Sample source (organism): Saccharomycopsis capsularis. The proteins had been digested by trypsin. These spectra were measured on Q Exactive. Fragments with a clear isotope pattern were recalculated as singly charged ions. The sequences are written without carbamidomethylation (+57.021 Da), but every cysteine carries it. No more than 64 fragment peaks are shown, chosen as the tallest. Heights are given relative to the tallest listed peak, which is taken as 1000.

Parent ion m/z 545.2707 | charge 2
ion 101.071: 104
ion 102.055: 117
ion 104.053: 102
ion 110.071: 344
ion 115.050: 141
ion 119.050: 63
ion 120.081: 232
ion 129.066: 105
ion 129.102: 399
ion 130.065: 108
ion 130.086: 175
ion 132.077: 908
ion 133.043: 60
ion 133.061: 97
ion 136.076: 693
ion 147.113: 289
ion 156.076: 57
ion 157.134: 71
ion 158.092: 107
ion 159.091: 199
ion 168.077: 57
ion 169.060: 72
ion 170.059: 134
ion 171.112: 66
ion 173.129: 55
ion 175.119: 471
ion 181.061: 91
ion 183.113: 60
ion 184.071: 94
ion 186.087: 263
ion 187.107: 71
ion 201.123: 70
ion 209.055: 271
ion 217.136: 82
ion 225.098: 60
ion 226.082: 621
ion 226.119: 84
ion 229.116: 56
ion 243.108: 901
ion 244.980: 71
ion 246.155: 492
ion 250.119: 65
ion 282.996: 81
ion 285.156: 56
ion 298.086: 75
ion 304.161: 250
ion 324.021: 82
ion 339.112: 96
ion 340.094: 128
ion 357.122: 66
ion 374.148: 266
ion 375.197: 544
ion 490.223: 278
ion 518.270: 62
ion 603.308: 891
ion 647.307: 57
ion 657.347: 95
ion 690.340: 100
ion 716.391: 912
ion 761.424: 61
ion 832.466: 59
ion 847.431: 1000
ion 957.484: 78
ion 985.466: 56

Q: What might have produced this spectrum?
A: NQMILDEAR
Conf.: 99%
Next best: none close

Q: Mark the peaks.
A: imm. Q = 101.071 | imm. E = 102.055 | imm. M = 104.053 | y1-NH3 = 158.092 | y1 = 175.119 | int(LD-CO) = 201.123 | b2-H2O = 225.098 | b2-NH3 = 226.082 | int(LD) = 229.116 | b2 = 243.108 | y2 = 246.155 | b3-NH3 = 357.122 | b3 = 374.148 | y3 = 375.197 | y4 = 490.223 | y5 = 603.308 | y6 = 716.391 | y7 = 847.431 | y8-H2O = 957.484

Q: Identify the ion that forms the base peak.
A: m/z 847.431 is labelled y7, which refers to the last 7 residues (MILDEAR), charge 1+.

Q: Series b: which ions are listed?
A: b2 and b3.